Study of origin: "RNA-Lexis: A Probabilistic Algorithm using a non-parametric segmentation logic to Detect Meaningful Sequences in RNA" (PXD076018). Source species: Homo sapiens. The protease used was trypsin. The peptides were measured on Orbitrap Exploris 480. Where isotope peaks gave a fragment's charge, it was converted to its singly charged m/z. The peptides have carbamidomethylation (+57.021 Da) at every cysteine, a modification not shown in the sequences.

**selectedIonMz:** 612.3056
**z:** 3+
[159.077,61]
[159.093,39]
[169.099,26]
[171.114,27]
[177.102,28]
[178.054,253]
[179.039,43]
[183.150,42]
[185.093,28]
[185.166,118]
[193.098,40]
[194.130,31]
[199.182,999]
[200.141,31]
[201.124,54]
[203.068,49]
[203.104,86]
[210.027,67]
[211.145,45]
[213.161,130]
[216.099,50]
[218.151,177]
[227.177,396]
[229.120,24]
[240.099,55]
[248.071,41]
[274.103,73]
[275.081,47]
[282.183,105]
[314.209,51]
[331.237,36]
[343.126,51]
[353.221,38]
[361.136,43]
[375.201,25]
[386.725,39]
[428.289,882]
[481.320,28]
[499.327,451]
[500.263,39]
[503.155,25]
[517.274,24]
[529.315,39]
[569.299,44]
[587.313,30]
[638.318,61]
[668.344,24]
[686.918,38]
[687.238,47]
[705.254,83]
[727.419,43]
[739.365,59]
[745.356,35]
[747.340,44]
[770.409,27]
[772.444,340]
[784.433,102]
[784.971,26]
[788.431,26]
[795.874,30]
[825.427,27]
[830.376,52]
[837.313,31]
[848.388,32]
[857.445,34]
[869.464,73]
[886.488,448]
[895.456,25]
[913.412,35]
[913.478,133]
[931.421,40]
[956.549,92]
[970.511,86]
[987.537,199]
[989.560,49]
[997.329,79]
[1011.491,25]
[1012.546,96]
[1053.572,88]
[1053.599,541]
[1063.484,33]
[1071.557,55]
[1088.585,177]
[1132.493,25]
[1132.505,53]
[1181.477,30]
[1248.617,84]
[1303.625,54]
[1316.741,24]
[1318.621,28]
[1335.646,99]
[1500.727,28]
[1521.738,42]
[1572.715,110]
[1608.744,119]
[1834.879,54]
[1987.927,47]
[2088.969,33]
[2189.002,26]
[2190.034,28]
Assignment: IISN[Deamidated]ASCTTNCLAPLAK
How sure: high, 95%
Runners-up: none
PTMs: deamidation on N4; Calculated monoisotopic mass: 1833.8965 Da; Precursor error: -0.8 ppm; Share of listed intensity explained: 62%; Cleavages seen: 12 of 16; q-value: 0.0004; From protein: Glyceraldehyde-3-phosphate dehydrogenase (GAPDH, P04406); Protein positions: 146-162; Organism: Homo sapiens; Precursor neutral mass: 1833.895 Da; Residues whose order the peaks leave open: N4-A5, C11-L12, A16-K17
Fragment matches: int. AS = 159.077; int. AP = 169.099; int. PL-CO = 183.150; int. TT-H2O = 185.093; a2 = 199.182; y2-H2O = 200.141; y2-NH3 = 201.124; int. SN[Deamidated] = 203.068; int. TT = 203.104; int. PL = 211.145; int. TN = 216.099; y2 = 218.151; b2 = 227.177; int. SC = 248.071; int. NC = 275.081; int. LAP = 282.183; b3 = 314.209; y3 = 331.237; int. APLA = 353.221; int. SN[Deamidated]AS = 361.136; y7^2+ = 386.725; y4 = 428.289; y5 = 499.327; b6-H2O = 569.299; b6 = 587.313; b7 = 747.340; y7 = 772.444; y15-H2O^2+ = 795.874; b8-H2O = 830.376; b8 = 848.388; y8-NH3 = 869.464; y8 = 886.488; b9-H2O = 931.421; y9-NH3 = 970.511; y9 = 987.537; b10 = 1063.484; y10-NH3 = 1071.557; y10 = 1088.585; y11 = 1248.617; y12-NH3 = 1318.621; y12 = 1335.646; y15 = 1608.744